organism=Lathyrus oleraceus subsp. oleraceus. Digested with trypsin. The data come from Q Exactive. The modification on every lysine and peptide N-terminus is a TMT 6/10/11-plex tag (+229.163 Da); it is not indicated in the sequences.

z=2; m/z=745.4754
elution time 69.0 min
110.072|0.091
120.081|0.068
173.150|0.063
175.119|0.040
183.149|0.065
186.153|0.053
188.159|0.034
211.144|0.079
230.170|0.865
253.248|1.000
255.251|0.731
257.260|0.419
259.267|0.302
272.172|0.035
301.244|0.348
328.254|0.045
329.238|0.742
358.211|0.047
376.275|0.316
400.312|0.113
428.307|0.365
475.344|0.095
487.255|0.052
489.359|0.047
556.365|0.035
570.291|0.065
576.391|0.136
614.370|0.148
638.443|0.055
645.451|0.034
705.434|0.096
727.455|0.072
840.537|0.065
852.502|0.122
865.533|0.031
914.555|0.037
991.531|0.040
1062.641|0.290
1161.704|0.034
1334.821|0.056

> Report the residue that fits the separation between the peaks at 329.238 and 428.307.
A gap of 99.069 fits valine (V), residue mass 99.068.

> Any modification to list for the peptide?
No, nothing to report.

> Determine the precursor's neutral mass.
With 1.00728 as the proton mass, (m/z − 1.00728) × 2 = 1488.936 Da.

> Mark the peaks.
376.275 y1+ | 475.344 y2+ | 576.391 y3+ | 705.434 y4+ | 852.502 y5+ | 1062.641 y7+ | 1161.704 y8+ | 329.238 b1+ | 428.307 b2+ | 638.443 b4+ | 914.555 b6+ | 301.244 a1+ | 400.312 a2+ | 358.211 int PLF | 487.255 int PLFE | 120.081 imm. F | 230.170 cleaved tag

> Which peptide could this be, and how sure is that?
VVPLFETVK
Assignment confidence: confident

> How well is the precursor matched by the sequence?
Referenced to the computed m/z of 745.4733, the error is +2.8 ppm.

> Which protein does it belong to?
phosphoenolpyruvate carboxylase (KIW84_022601, A0A9D4YER7, Pisum sativum), residues 670 to 678 (other genes whose proteins hold it: 15).